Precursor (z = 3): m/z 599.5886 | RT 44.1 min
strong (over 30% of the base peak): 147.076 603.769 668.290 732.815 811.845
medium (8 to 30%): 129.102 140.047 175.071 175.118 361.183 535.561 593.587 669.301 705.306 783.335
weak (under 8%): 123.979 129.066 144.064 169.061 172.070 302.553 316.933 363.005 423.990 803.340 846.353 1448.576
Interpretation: SSGTEESREESQEADR - very strong, 99%
Modifications: none; Elemental formula: C67H109N23O35; Matched intensity: 72%; Bond coverage: 7 of 15; Measured neutral mass: 1795.744 Da
Fragment annotation: y14++ at 811.85; y12++ at 732.82; y10++ at 603.77; y11++ at 668.29; a2+ at 147.08; y13++ at 783.34; b2+ at 175.07; precursor-H2O+++ at 593.59; y3+ at 361.18; y1+ at 175.12; y15-H2O++ at 846.35

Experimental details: Sample species: Nematostella vectensis. Digestion: trypsin. Acquisition: HCD on Q Exactive.